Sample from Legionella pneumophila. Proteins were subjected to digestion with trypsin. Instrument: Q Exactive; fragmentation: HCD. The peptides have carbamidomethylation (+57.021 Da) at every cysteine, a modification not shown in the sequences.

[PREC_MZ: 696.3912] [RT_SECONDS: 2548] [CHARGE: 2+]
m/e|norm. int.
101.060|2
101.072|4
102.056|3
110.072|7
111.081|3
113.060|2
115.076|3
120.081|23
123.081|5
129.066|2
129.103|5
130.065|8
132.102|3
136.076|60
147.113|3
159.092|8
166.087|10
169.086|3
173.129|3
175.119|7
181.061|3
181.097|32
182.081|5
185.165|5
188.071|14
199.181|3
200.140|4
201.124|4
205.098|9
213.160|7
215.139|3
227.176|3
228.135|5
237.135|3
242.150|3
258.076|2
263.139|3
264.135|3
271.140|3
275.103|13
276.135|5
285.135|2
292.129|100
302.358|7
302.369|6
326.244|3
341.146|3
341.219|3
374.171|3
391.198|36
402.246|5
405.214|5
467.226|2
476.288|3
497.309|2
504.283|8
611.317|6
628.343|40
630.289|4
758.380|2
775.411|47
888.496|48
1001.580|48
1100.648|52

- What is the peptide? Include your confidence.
  YQVILFPENLR (almost certain, 99%)

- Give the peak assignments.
  101.072 = immonium Q | 102.056 = immonium E | 120.081 = immonium F | 136.076 = immonium Y | 175.119 = y1 | 185.165 = internal VI-CO | 199.181 = internal IL-CO | 200.140 = internal QV-CO | 213.160 = internal VI | 227.176 = internal IL | 228.135 = internal QV | 264.135 = a2 | 275.103 = b2-NH3 | 292.129 = b2 | 326.244 = internal VIL | 341.146 = internal PEN | 341.219 = internal QVI | 374.171 = b3-NH3 | 391.198 = b3 | 402.246 = y3 | 476.288 = a4 | 504.283 = b4 | 611.317 = y5-NH3 | 628.343 = y5 | 758.380 = y6-NH3 | 775.411 = y6 | 888.496 = y7 | 1001.580 = y8 | 1100.648 = y9

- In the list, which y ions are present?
  y1, y3, y5, y6, y7, y8 and y9.